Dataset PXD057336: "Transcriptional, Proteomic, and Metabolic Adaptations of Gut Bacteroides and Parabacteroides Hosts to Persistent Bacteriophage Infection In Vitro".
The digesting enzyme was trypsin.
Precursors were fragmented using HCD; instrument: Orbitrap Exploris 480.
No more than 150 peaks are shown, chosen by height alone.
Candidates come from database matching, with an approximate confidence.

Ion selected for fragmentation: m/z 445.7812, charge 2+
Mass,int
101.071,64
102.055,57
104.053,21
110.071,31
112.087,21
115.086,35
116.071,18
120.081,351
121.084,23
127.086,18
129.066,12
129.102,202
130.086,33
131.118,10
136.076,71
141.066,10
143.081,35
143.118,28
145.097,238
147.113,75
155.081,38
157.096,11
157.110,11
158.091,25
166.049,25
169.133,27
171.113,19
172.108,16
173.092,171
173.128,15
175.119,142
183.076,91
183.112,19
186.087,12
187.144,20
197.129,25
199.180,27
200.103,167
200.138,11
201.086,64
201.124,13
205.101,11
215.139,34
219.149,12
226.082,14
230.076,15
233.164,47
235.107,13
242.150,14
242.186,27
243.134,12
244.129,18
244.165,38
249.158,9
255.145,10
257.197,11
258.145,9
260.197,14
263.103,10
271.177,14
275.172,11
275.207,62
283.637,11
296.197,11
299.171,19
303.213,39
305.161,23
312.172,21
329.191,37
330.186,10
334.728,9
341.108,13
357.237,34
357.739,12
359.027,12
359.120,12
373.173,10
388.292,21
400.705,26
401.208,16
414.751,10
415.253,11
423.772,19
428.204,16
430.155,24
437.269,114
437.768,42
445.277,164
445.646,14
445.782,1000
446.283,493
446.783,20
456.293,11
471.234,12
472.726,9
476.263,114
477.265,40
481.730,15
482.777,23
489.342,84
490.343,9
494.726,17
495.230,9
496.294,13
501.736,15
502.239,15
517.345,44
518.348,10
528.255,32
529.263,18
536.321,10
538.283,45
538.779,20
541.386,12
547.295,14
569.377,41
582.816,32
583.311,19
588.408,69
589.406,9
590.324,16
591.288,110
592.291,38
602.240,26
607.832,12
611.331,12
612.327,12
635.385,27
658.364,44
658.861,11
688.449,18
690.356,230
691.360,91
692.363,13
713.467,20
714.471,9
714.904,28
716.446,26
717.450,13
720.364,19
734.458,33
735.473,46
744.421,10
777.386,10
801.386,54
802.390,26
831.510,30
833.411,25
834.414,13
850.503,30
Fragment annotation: y1 +R = 175.12, y4 +TIF = 536.32, y5 +V = 635.39, y6 +V = 734.46, b4 = 456.29, b5 +I = 569.38, b6 +F = 716.45, y1-H2O = 157.11, y1-NH3 = 158.09, y2-NH3 = 305.16, a5 = 541.39, a6 = 688.45, parent-NH3++ = 437.27, parent++ = 445.78, imm. R-NH3 = 112.09, imm. F = 120.08, imm. F isotope = 121.08, parent-NH3++ isotope = 437.77, parent++ isotope = 446.28, parent++ 2nd isotope = 446.78, b6 isotope = 717.45
ID: RVVTIFR 0.95
PTMs: none | Monoisotopic mass: 889.5498 Da | Error: -2.2 ppm | Bond coverage: 6 of 6 | Observed mass: 889.548 Da
Probable co-eluting peptide: TAAENDFVTLKK, 3+, precursor 446.24. Ions: y1 = 147.11, b2 = 173.09, b3 = 244.13, y2 = 275.21, b4 = 373.17, y3 = 388.29, y4 = 489.34, y5 = 588.41, b6 = 602.24, y6 = 735.47, y7 = 850.50